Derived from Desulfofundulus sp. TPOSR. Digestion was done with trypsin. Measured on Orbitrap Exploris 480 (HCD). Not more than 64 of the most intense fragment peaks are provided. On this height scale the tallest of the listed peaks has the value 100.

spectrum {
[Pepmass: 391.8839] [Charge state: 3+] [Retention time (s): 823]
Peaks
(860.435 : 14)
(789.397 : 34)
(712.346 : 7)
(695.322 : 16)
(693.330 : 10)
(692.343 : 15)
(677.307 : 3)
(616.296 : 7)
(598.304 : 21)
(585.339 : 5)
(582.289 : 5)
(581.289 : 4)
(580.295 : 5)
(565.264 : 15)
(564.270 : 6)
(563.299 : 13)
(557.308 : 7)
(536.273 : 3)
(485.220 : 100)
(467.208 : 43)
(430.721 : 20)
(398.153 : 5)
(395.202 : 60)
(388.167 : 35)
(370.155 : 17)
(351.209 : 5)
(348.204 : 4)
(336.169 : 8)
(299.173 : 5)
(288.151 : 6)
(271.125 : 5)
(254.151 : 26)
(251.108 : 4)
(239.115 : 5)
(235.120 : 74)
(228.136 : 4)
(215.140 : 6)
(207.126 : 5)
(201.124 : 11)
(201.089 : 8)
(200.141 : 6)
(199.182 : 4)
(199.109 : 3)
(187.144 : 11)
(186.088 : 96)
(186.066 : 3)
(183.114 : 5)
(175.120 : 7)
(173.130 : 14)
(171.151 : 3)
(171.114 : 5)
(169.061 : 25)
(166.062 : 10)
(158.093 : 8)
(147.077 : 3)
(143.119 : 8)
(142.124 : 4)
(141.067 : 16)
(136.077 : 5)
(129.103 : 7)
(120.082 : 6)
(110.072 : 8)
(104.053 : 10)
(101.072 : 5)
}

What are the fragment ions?
175.120 (y1 +R) | 563.299 (y4 +EMK) | 692.343 (y5 +E) | 789.397 (y6 +P) | 395.202 (y6(2+)) | 860.435 (y7 +A) | 430.721 (y7(2+)) | 215.140 (b2 +LT) | 158.093 (y1-NH3) | 187.144 (a2) | 104.053 (imm. M)

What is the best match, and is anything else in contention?
1) LTVAPEEMKR (prob. 99%)

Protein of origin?
Threonine synthase (SAMN02745219_00187, A0A1M6ALV0, Desulfofundulus thermosubterraneus), residues 482 to 491.